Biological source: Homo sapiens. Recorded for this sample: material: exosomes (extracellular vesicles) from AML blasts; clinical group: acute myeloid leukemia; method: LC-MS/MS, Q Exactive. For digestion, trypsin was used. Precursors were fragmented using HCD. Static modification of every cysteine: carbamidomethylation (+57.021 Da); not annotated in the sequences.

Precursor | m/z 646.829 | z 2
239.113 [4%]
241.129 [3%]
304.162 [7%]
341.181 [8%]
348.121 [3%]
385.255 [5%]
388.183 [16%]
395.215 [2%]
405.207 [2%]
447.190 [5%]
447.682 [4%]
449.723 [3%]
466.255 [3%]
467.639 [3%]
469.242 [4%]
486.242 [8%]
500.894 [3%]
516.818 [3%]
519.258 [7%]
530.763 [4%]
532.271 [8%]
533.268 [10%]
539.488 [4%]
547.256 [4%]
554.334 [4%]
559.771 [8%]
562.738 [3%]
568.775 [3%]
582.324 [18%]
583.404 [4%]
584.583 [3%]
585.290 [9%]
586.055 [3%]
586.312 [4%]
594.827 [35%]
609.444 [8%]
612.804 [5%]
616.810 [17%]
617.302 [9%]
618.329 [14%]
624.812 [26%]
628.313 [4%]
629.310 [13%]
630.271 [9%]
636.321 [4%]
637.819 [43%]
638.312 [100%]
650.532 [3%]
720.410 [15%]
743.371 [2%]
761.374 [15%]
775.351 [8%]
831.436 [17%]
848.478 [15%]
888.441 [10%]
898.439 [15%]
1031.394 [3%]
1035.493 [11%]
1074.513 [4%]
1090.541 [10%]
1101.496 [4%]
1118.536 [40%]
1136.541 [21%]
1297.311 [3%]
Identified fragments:
mz,ion
239.113,internal-TH
241.129,b2-NH3+
304.162,y2+
388.183,b7++
395.215,b3+
405.207,y3+
449.723,y8++
486.242,b9-H2O++
532.271,b4+
559.771,b10++
568.775,y10++
630.271,b5-NH3+
637.819,p-H2O++
638.312,p-NH3++
743.371,y7-H2O+
761.374,y7+
775.351,b7+
888.441,b8+
898.439,y8+
1035.493,y9+
1090.541,a10+
1101.496,b10-NH3+
1118.536,b10+
1136.541,y10+
Putative peptide: RTHHDGAITER (confident)
Mods: none; Theoretical neutral mass: 1291.6381 Da; Intensity explained: 53%; Source protein: Complement factor D (CFD, P00746)